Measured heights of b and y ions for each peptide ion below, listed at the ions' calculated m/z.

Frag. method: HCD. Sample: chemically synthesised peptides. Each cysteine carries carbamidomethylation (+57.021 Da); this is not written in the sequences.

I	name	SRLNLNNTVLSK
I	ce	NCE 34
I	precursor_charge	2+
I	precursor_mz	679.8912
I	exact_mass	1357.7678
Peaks
147.113|43% y1
234.145|100% y2
244.140|5% b2
347.229|49% y3
349.701|5% b6 2+
357.224|3% b3
406.722|14% b7 2+
446.297|8% y4
457.246|43% b8 2+
471.267|11% b4
506.780|2% b9 2+
547.345|3% y5
584.352|18% b5
661.388|2% y6
698.394|31% b6
775.431|4% y7
812.437|33% b7
888.515|2% y8
913.485|76% b8
1002.558|4% y9
1012.553|87% b9
1115.642|4% y10
1125.637|43% b10
1212.670|16% b11

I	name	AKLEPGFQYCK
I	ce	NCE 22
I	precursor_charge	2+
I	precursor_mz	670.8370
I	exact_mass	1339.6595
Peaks
147.113|3% y1
200.139|29% b2
307.143|5% y2
313.223|10% b3
442.266|42% b4
450.208|4% y7 2+
470.207|4% y3
539.319|2% b5
597.784|2% b10 2+
598.265|4% y4
635.318|8% y10 2+
743.409|2% b7
745.334|1% y5
802.355|3% y6
871.467|2% b8
899.408|100% y7
1028.451|22% y8
1034.531|3% b9
1141.535|38% y9
1194.561|4% b10

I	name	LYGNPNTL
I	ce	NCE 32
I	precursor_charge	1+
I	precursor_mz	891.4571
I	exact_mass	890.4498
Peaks
233.150|5% y2
277.155|18% b2
334.176|7% b3
347.193|6% y3
444.245|100% y4
448.219|13% b4
545.272|9% b5
558.288|3% y5
659.315|3% b6
760.362|4% b7
778.373|2% y7

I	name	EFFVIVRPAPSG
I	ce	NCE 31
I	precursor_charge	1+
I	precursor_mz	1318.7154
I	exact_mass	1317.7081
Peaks
260.124|52% y3
277.118|28% b2
424.187|74% b3
428.214|51% y5
523.255|100% b4
584.315|28% y6
636.339|52% b5
735.408|21% b6
796.468|22% y8
891.509|63% b7

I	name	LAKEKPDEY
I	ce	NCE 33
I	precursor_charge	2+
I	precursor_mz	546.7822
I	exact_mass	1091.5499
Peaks
182.081|48% y1
185.128|36% b2
311.124|7% y2
313.223|5% b3
391.724|9% b7 2+
426.151|3% y3
442.266|26% b4
454.722|100% y7 2+
456.245|17% b8 2+
490.240|80% y8 2+
523.203|79% y4
570.361|10% b5
651.298|37% y5
780.341|68% y6
782.441|15% b7
908.436|97% y7
911.483|19% b8
979.473|57% y8

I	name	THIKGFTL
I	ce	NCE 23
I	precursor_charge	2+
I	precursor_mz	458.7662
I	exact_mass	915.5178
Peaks
132.102|21% y1
233.150|26% y2
239.114|89% b2
342.695|4% b6 2+
352.198|19% b3
393.219|37% b7 2+
408.242|70% y7 2+
480.293|4% b4
537.314|3% b5
565.334|24% y5
678.419|100% y6
684.383|21% b6
785.430|19% b7
815.477|2% y7

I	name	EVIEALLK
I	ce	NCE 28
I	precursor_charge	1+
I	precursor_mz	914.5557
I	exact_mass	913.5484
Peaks
147.113|5% y1
229.118|14% b2
260.197|10% y2
342.202|15% b3
373.281|24% y3
444.318|32% y4
471.245|25% b4
542.282|100% b5
573.361|19% y5
655.366|72% b6
686.445|13% y6
768.450|18% b7

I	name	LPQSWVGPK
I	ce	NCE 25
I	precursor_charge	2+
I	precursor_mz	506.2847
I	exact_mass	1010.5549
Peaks
211.144|5% b2
301.187|3% y3
401.216|3% y7 2+
449.743|100% y8 2+
586.335|1% y5
673.367|7% y6
801.425|12% y7
898.478|6% y8

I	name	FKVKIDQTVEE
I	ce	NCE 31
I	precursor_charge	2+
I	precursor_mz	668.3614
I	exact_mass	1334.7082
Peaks
148.060|41% y1
276.171|65% b2
277.103|70% y2
375.239|32% b3
376.171|14% y3
430.255|5% b7 2+
477.219|5% y4
480.779|51% b8 2+
503.334|16% b4
530.313|35% b9 2+
594.835|49% b10 2+
605.278|5% y5
616.418|24% b5
731.445|24% b6
859.504|27% b7
960.551|73% b8
1059.620|100% b9
1188.647|16% y10